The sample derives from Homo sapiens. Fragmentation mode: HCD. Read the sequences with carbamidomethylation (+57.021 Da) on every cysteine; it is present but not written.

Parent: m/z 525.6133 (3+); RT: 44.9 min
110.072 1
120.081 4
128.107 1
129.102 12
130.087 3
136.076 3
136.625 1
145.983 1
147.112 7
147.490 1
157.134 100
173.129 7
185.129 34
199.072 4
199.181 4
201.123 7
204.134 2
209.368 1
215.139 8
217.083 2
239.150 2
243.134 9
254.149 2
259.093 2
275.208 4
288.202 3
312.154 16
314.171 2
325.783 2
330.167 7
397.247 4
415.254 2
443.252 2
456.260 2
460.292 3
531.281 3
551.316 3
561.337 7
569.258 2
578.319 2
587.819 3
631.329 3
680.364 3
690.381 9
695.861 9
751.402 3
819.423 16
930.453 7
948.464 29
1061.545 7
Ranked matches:
1. ALESLIEEETGQKK	99%
Modifications: none; Matched intensity: 87%; Source protein: Progonadoliberin-1 (GNRH1, P01148); Protein positions: 78-91; Stretches of unproven order: A1-L2, G11-Q12
Marked peaks:
- y1 +K, 147.112
- y2 +K, 275.208
- y4 +GQ, 460.292
- y5 +T, 561.337
- y6 +E, 690.381
- y7 +E, 819.423
- y8 +E, 948.464
- y9 +I, 1061.545
- y9²⁺, 531.281
- y10²⁺ +L, 587.819
- y11²⁺ +S, 631.329
- y12²⁺ +E, 695.861
- b2 +AL, 185.129
- b3 +E, 314.171
- y1-H2O, 129.102
- y1-NH3, 130.087
- y8-H2O, 930.453
- a2, 157.134
- int. SL-CO, 173.129
- int. ES-H2O, 199.072
- int. SL, 201.123
- int. LE-CO, 215.139
- int. ES, 217.083
- int. LE, 243.134
- int. EE, 259.093
- int. LES-H2O, 312.154
- int. LES, 330.167
- int. LESL, 443.252